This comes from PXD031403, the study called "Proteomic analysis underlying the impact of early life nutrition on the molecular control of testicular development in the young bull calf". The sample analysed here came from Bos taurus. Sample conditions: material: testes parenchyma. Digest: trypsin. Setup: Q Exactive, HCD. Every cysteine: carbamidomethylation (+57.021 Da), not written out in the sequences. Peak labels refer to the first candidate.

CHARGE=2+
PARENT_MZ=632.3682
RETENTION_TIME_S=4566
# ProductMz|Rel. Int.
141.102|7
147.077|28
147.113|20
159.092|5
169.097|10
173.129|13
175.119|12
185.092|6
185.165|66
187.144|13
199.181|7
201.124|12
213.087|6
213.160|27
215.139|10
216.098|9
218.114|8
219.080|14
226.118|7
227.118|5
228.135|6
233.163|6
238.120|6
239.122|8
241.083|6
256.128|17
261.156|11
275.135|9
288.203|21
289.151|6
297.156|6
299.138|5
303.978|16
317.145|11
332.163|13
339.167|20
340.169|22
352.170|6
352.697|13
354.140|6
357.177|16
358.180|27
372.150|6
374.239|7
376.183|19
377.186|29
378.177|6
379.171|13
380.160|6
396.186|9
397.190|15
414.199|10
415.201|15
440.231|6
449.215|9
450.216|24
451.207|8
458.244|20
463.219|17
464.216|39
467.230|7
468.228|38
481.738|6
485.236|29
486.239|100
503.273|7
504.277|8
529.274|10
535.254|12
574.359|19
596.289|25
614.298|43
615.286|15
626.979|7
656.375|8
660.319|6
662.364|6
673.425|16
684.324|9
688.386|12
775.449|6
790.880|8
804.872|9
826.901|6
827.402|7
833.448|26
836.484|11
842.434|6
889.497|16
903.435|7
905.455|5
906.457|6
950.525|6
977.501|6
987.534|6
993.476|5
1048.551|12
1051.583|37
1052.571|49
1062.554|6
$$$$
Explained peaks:
- y1, 147.113
- y2, 261.156
- y3, 374.239
- y5, 574.359
- y6, 673.425
- y7, 836.484
- y8, 950.525
- y9, 1051.583
- b2, 213.160
- a2, 185.165
Peptide call: LVTNYVSLLNK
Est. probability: 0.99
Could also be: none
Mods: none
Molecular formula: C58H98N14O17
Monoisotopic mass: 1262.7234 Da
Matched intensity: 16%
Bonds covered: 8 of 10
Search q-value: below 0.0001
Precursor neutral mass: 1262.722 Da
Residues the ladder does not order: L1-V2, S7-L8